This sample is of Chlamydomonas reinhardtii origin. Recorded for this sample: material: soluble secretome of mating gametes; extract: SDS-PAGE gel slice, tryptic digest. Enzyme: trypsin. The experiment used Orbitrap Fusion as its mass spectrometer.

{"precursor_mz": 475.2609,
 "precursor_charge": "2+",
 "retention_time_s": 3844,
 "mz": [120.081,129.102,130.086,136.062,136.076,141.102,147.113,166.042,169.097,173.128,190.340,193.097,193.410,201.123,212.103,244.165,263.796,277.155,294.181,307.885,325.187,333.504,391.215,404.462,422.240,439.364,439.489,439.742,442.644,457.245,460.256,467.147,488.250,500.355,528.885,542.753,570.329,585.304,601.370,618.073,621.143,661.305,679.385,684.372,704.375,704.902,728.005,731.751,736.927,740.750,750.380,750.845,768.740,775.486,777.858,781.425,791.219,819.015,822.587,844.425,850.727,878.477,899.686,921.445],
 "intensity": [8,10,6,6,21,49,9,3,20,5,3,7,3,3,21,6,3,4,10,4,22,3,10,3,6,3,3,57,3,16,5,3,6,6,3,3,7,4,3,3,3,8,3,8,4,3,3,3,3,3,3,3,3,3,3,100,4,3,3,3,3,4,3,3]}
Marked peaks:
y1 +K 147.113
y2 +F 294.181
y3 +Y 457.245
y4 +I 570.329
y5 +N 684.372
y6 +P 781.425
y6++ 391.215
y7 +P 878.477
y7++ 439.742
b2 +AP 169.097
y1-H2O 129.102
y1-NH3 130.086
y2-NH3 277.155
a2 141.102
PN internal 212.103
PNI internal 325.187
PPNI internal 422.240
PNIY internal 488.250
PPNIY internal 585.304
imm F 120.081
imm Y 136.076
Assignment: APPNIYFK (confident)
Mass error: +0.4 ppm
Intensity explained: 71%
Taxon: Chlamydomonas reinhardtii
Residues whose order the peaks leave open: none